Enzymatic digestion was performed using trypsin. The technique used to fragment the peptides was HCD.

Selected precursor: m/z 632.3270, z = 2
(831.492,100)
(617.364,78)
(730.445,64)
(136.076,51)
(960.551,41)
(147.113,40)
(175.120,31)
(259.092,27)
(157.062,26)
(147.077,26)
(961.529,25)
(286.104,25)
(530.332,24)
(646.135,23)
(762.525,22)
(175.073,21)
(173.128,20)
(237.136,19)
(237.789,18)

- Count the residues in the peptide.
  It contains 11 residues.

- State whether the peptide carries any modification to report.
  No, none.

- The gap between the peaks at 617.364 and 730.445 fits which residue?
  Taking the difference yields 113.081, in agreement with leucine or isoleucine (L/I), residue mass 113.084.

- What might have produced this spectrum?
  {"SSEETLSEIIR": 0.99}

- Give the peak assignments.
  [(831.492, "y7"), (617.364, "y5"), (730.445, "y6"), (960.551, "y8"), (175.120, "y1"), (259.092, "internal-EE"), (157.062, "b2-18"), (147.077, "a2"), (286.104, "b3-18"), (530.332, "y4"), (175.073, "b2")]